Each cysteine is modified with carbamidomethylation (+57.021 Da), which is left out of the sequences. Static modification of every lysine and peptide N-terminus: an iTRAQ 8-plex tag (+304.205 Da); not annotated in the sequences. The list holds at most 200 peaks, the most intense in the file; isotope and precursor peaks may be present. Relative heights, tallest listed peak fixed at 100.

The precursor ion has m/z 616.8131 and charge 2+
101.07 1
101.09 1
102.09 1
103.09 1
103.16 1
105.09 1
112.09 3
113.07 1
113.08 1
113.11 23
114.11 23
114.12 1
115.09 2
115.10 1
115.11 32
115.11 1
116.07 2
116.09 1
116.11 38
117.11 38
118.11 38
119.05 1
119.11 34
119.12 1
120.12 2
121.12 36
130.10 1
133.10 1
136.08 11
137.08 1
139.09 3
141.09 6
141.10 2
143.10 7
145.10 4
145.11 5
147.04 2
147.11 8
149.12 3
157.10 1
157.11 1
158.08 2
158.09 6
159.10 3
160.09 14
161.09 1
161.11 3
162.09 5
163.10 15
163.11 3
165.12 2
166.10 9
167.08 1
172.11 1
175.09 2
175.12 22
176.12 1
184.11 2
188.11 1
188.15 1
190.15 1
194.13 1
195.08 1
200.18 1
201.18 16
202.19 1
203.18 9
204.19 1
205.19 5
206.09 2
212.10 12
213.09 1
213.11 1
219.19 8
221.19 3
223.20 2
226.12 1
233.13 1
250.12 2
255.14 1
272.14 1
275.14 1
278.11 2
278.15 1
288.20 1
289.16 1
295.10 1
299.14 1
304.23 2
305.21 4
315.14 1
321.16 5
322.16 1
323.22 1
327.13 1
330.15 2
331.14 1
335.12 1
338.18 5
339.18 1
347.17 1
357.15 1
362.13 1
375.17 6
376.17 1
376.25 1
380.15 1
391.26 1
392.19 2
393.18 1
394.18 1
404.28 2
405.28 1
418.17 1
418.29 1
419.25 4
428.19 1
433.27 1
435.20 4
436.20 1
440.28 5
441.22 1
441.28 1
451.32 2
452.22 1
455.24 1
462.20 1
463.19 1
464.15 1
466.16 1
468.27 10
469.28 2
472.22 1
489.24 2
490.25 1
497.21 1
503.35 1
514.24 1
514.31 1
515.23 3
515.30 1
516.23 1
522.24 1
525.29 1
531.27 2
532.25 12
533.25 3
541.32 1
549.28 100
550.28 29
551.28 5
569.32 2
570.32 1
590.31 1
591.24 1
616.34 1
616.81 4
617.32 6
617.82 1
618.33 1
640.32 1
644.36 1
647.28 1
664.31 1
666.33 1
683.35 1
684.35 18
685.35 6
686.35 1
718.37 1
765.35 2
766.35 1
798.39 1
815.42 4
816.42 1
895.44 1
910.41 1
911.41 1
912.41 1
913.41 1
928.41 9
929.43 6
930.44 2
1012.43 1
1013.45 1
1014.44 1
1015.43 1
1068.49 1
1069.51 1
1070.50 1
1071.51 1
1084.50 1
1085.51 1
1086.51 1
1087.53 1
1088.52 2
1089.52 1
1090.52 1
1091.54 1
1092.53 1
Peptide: YTDPNYR, probability 99%
PTMs: only the fixed ones
Elemental formula: C48[13C]7H81N14[15N]O17
Matched intensity: 68%
Bonds covered: 6 of 6
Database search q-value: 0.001
Protein match: Phosphoenolpyruvate synthase (MAE_02620, B0JM67)
Location: 632-638
Taxon: Microcystis aeruginosa
Neutral mass: 1231.612 Da
Peak annotations:
y1 175.12
y2 338.18
y3 452.22
y4 549.28
y4^2 275.14
y5 664.31
y6 765.35
b1 468.27
b2 569.32
b3 684.35
b5 895.44
y1-H2O 157.11
y1-NH3 158.09
y2-NH3 321.16
y3-NH3 435.20
y4-H2O 531.27
y4-NH3 532.25
y5-NH3 647.28
b3-H2O 666.33
a1 440.28
a2 541.32
p^2 616.81
internal PN-CO 184.11
internal PN 212.10
internal DP 213.09
internal NY-CO 250.12
internal NY 278.11
internal DPN 327.13
internal PNY 375.17
immonium R-NH3 112.09
immonium Y 136.08
whole tag 305.21
reporter ion 113.11
reporter ion 114.11
reporter ion 114.12
reporter ion 115.11
reporter ion 115.11
reporter ion 116.11
reporter ion 117.11
reporter ion 118.11
reporter ion 119.11
reporter ion 120.12
reporter ion 121.12
immonium Y 13C 137.08
y1 13C 176.12
internal PN 13C 213.11
y2-NH3 13C 322.16
y2 13C 339.18
internal PNY 13C 376.17
y3-NH3 13C 436.20
a1 13C 441.28
b1 13C 469.28
y4-NH3 13C 533.25
y4 13C 550.28
y4 13C2 551.28
b2 13C 570.32
b3 13C 685.35
b3 13C2 686.35
y6 13C 766.35

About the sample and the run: Biological source: Microcystis aeruginosa. Recorded for this sample: strain: FACHB-905; material: cells; medium: BG-11 with varied phosphorus; time: 7 days; mixed conditions: phosphorus 5.4 mg/L (2 replicates), 0.054 mg/L (3 replicates), 0 mg/L (3 replicates); fraction: SCX fraction 7. The sample was digested using trypsin. The peptide ions were fragmented by HCD; the mass spectrometer was Q Exactive HF.